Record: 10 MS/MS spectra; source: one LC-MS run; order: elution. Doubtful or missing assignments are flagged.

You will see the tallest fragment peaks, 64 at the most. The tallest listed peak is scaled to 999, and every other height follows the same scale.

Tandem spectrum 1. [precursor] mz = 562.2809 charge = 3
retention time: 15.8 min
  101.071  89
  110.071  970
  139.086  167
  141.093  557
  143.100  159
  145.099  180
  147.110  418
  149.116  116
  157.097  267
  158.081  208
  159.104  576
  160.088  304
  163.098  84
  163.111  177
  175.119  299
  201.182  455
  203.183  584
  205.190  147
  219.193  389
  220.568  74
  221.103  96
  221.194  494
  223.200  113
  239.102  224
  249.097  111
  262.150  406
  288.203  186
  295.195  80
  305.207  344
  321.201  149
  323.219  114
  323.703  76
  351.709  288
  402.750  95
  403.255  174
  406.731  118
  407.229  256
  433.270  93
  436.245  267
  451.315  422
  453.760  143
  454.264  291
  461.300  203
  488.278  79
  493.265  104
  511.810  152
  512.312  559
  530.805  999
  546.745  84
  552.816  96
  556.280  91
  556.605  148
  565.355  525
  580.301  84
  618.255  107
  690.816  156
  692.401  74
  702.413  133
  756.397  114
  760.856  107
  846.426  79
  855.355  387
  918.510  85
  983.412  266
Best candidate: (+304.21)-MGSC(+57.02)DQHNK(+304.21), probability 0.99
Intensity explained: 28%; Precursor neutral mass: 1683.821 Da
Peak assignments: imm H 110.071; y2 565.355; y1 451.315; b5 855.355; cleaved tag 305.207; y3++ 351.709; b1 436.245; b6 983.412; y4-NH3++ 407.229; p-NH3+++ 556.605; y3 702.413; b2 493.265; imm Q 101.071; b3 580.301

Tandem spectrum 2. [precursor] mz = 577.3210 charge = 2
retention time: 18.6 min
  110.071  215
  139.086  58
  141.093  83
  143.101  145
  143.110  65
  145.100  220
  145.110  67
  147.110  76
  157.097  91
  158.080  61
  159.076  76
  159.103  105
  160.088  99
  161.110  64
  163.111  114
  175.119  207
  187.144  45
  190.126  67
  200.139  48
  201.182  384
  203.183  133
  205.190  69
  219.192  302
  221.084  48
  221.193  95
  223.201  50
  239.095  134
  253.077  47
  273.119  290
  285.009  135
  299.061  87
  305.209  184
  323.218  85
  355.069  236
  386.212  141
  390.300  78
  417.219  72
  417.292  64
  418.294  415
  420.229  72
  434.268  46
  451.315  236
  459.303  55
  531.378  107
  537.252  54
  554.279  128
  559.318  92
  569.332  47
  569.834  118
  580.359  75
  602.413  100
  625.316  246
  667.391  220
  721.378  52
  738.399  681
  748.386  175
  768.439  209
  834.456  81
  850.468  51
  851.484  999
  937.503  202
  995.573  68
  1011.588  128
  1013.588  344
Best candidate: TGNLTSEK(+304.21), probability 0.80
Precursor neutral mass: 1152.627 Da
Peak assignments: b3 273.119; y1 451.315; y3 667.391; y4 768.439; b2 159.076; y2 580.359; y6 995.573

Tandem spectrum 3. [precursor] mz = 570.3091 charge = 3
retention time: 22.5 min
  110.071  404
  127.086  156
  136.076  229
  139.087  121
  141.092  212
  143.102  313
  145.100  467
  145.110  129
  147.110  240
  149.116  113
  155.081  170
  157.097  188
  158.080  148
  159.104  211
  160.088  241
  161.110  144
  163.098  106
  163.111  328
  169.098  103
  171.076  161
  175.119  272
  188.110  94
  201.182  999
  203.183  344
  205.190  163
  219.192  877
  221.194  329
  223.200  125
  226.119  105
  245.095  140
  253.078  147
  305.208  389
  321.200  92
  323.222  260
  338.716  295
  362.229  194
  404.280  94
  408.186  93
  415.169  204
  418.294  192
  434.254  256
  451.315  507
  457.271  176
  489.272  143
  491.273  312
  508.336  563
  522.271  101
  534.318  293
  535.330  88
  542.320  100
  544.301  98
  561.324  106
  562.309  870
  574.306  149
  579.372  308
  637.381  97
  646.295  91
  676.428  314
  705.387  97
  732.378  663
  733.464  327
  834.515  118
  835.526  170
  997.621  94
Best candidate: (+304.21)-EGAP(+15.99)GPM(+15.99)GPAGK(+304.21), probability 0.60 / (+304.21)-EGAP(+15.99)GP(+15.99)MGPAGK(+304.21), probability 0.15
Too few site-determining ions to place the modification firmly.
Precursor neutral mass: 1707.905 Da
Peak assignments for the leading candidate: b3 562.309; b5 732.378; y2 508.336; y1 451.315; cleaved tag 305.208; y4 676.428; b2 491.273; y3 579.372; y4++ 338.716; a3 534.318; b1 434.254; y7-CH4SO++ 457.271; y9++ 574.306; y7++ 489.272; internal-GPA 226.119; b3-H2O 544.301

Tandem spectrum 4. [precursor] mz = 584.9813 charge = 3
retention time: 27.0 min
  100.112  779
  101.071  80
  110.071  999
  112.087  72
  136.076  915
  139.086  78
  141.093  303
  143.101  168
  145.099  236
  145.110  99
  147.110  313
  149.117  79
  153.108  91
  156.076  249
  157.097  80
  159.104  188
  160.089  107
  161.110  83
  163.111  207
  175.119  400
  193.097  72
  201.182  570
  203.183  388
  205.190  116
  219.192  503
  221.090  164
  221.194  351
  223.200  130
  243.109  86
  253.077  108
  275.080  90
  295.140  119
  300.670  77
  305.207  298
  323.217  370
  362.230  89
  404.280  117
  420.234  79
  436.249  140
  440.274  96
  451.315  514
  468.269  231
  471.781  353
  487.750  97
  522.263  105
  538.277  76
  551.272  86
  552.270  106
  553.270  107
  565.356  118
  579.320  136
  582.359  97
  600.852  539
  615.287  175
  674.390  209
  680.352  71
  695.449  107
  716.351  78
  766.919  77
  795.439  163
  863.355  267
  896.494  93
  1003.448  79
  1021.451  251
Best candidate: YGGQFPARPDNVK(+304.21), probability 0.99
Intensity explained: 22%; Precursor neutral mass: 1751.922 Da
Peak assignments: imm Y 136.076; y8++ 600.852; y1 451.315; y9++ 674.390; b2 221.090; y12++ 795.439; b9++ 487.750; internal-GGQ 243.109; imm Q 101.071; y11++ 766.919; imm R-NH3 112.087; a2 193.097

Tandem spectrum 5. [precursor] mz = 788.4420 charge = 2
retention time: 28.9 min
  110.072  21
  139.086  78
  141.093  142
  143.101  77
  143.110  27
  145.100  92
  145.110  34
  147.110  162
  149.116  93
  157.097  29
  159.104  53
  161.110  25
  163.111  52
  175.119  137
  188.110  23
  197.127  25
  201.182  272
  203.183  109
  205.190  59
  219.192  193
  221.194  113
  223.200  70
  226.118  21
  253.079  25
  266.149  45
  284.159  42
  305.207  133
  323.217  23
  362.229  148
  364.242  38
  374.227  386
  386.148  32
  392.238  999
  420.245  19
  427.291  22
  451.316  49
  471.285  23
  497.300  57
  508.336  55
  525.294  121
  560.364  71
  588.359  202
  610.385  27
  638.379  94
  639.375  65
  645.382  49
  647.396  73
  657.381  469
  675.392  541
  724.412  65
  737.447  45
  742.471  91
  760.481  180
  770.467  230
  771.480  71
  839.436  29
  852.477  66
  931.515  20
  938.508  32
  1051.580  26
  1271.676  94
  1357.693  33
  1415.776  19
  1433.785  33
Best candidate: (+304.21)-GYIVDSEGK(+304.21), probability 0.90
Intensity explained: 12%; Precursor neutral mass: 1574.869 Da
Peak assignments: b1 362.229; b2 525.294; b3 638.379; b5 852.477; y4 724.412; a2 497.300; y2 508.336; y1 451.316; b4 737.447; y6 938.508; y5 839.436; a3 610.385; y7 1051.580

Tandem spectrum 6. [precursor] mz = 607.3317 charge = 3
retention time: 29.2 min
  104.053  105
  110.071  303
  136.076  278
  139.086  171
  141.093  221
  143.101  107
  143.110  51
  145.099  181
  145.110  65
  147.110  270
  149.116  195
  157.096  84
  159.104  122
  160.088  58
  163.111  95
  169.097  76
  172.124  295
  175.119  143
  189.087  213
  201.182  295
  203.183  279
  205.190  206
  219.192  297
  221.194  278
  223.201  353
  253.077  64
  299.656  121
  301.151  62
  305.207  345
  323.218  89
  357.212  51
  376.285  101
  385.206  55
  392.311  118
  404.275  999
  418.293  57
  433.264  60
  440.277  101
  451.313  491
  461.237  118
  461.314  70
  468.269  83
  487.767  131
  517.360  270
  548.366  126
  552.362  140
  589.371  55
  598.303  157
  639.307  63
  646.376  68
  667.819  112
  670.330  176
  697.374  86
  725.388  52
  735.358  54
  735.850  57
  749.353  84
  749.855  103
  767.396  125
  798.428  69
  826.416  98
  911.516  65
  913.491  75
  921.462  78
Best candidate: (+304.21)-QYGGGPGVDMTK(+304.21) at M+2, probability 0.80
Precursor neutral mass: 1818.973 Da (M+2 peak)
Peak assignments: y1 451.313; cleaved tag 305.207; imm Y 136.076; y2 552.362; b5 767.396; imm M 104.053; b7 921.462; y4 798.428; b1 433.264

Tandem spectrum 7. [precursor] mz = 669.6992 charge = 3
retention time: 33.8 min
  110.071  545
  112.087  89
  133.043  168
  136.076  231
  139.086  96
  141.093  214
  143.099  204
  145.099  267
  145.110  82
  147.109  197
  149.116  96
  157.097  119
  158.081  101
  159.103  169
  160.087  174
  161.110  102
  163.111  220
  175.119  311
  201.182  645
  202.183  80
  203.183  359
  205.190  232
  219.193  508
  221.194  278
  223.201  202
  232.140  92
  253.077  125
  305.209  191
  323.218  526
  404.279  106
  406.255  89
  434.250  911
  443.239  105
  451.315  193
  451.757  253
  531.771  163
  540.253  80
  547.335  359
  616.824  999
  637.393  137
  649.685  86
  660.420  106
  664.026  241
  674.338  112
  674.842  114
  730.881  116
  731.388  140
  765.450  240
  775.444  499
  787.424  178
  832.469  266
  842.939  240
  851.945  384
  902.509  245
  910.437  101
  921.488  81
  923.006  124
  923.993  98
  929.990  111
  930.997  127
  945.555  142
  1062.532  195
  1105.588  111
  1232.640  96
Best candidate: (+304.21)-ELLDGIYD(-18.01)M(+15.99)GFK(+304.21), probability 0.55
Precursor neutral mass: 2006.076 Da
Peak assignments: y8++ 616.824; b1 434.250; b4 775.444; b2 547.335; b5 832.469; p-NH3+++ 664.026; imm Y 136.076; y6 1062.532; y1 451.315; y11++ 787.424; y6++ 531.771; b6 945.555; y10++ isotope 731.388; y10++ 730.881; y9++ isotope 674.842; y9++ 674.338; b3 660.420; y8 1232.640; a1 406.255

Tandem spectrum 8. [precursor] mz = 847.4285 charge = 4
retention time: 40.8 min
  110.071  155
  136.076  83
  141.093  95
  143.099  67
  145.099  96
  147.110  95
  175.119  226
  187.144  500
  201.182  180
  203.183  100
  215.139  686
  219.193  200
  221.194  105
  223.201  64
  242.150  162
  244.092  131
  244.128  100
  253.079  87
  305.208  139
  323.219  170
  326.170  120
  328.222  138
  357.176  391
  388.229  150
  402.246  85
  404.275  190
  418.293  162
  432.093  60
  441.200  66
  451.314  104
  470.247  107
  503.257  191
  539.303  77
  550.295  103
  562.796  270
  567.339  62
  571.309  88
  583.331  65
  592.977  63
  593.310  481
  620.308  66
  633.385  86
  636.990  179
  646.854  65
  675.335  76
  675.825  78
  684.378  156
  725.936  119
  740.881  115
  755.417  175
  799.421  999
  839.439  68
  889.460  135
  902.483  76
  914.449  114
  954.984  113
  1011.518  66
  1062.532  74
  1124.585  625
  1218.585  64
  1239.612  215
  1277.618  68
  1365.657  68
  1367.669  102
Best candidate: (+304.21)-K(+304.21)STDDHLENEMIFDSNFATLSHAR, probability 0.75
Precursor neutral mass: 3385.685 Da
Peak assignments: b10+++ 593.310; internal-LEN 357.176; y1 175.119; b11+++ 636.990; y7 755.417; y6 684.378; imm H 110.071; b10++ 889.460; b11++ 954.984; y4 470.247; b9+++ 550.295; y8 902.483; y12 1365.657; b12++ 1011.518; b6++ 646.854; y5 583.331; y11 1218.585

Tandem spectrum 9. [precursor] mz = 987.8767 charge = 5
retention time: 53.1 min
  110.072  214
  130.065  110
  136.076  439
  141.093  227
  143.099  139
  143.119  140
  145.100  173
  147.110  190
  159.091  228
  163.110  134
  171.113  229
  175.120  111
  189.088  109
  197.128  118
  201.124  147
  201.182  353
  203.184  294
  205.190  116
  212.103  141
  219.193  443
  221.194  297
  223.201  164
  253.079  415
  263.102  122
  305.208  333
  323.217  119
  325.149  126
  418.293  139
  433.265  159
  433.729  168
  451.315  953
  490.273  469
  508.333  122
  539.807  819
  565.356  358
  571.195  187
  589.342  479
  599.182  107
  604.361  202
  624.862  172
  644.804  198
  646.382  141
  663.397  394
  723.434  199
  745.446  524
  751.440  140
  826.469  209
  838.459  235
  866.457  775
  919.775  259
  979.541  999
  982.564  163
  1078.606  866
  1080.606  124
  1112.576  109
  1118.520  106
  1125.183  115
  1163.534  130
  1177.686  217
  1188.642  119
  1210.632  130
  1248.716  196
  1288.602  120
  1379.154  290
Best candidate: (+304.21)-GLEFDLVVAVTDGDADSAVPNLHENTEYNHYGS(-18.01)HGVYPDK(+304.21), probability 0.20 / (+304.21)-GLEFDLVVAVTDGDADSAVPNLHENT(-18.01)EYNHYGSHGVYPDK(+304.21), probability 0.05
Too few site-determining ions to place the modification firmly.
Precursor neutral mass: 4934.347 Da
Peak assignments for the leading candidate: b6 979.541; y1 451.315; b7 1078.606; b5 866.457; imm Y 136.076; y3 663.397; y21++ 1379.154; y21+++ 919.775; a5 838.459; b8 1177.686; imm H 110.072; y4 826.469; b3 604.361; a4 723.434; b9 1248.716; y6 982.564; y3-NH3 646.382; b4 751.440; y8 1188.642

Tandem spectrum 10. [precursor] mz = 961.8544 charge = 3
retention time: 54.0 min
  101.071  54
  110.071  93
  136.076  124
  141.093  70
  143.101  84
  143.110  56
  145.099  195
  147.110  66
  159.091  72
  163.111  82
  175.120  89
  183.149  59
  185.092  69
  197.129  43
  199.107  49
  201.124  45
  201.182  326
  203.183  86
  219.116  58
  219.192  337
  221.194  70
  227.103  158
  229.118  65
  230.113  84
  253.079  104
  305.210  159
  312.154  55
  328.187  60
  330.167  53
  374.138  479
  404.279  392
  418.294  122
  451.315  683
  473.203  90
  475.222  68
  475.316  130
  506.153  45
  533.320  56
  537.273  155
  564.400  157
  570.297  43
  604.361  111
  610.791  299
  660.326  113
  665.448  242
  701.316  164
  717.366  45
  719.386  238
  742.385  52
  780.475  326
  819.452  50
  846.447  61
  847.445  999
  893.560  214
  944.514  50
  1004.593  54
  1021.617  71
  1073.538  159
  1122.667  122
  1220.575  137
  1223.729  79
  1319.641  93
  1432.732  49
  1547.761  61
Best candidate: (+304.21)-VAEDQPEM(+15.99)VLDLTTQLDTLK(+304.21), probability 0.99
Intensity explained: 65%; Precursor neutral mass: 2882.541 Da
Peak assignments: b5 847.445; y1 451.315; internal-PEM(+15.99) 374.138; b1 404.279; y4 780.475; y3 665.448; b4 719.386; y5 893.560; internal-PEM(+15.99)VLD 701.316; cleaved tag 305.210; b7 1073.538; internal-PE 227.103; y2 564.400; b8 1220.575; b2 475.316; y7 1122.667; b3 604.361; b9 1319.641; internal-PEM(+15.99)V 473.203; internal-TQ 230.113; y6 1021.617; internal-M(+15.99)VLD 475.222; internal-LD 229.118; b11 1547.761; internal-VLD 328.187; internal-DLT-H2O 312.154; imm Q 101.071; y6-NH3 1004.593; internal-DLT 330.167; a5 819.452; b10 1432.732; internal-PE-CO 199.107; internal-LD-CO 201.124

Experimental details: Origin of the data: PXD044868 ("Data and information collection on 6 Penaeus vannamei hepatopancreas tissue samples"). Source species: Penaeus vannamei. Sample details: material: hepatopancreas; treatment: white spot syndrome virus infection; time: 12 h post infection. Digestion of the proteins employed trypsin. Analysis was carried out on Q Exactive HF.